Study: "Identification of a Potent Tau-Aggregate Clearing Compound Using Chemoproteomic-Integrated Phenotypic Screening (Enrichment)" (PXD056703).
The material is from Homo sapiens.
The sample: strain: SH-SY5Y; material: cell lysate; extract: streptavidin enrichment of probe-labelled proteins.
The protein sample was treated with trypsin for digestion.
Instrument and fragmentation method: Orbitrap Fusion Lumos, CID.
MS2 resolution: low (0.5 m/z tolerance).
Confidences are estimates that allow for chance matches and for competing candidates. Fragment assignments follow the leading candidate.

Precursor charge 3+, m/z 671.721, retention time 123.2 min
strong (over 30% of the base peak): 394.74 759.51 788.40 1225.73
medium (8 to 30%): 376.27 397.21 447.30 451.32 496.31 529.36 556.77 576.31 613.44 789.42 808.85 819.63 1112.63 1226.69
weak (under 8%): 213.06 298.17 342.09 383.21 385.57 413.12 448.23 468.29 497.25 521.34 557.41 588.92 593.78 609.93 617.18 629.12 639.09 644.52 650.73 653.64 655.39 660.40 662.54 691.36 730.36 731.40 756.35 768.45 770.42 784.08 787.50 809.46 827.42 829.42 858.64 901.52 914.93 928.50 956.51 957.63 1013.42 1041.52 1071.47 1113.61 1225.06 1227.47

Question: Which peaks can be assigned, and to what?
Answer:
376.27	y1+ +K(tmt)
447.30	y2+ +A
576.31	y3+ +E
691.36	y4+ +D
788.40	y5+ +P
394.74	y5++
901.52	y6+ +I
451.32	y6++
529.36	y8++ +GV
593.78	y9++ +E
759.51	y12++ +PYA
808.85	y13++ +V
858.64	y14++ +V
914.93	y15++ +I
298.17	b3+ +ALI
397.21	b4+ +V
496.31	b5+ +V
827.42	b8+ +PYA
956.51	b9+ +E
1112.63	b11+ +GV
556.77	b11++
1225.73	b12+ +I
613.44	b12++
784.08	b15++ +PDE
819.63	b16++ +A
468.29	a5+
448.23	y2+ isotope
497.25	b5+ isotope
789.42	y5+ isotope
957.63	b9+ isotope
1113.61	b11+ isotope
1226.69	b12+ isotope

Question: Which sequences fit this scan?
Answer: ALIVVPYAEGVIPDEAK(tmt)
Assignment confidence: 99%

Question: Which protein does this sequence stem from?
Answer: Serine/arginine-rich splicing factor 11 (SRSF11, Q05519), residues 104 to 120.

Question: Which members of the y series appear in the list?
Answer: y1, y2, y3, y4, y5, y6, y8, y9, y12, y13, y14 and y15.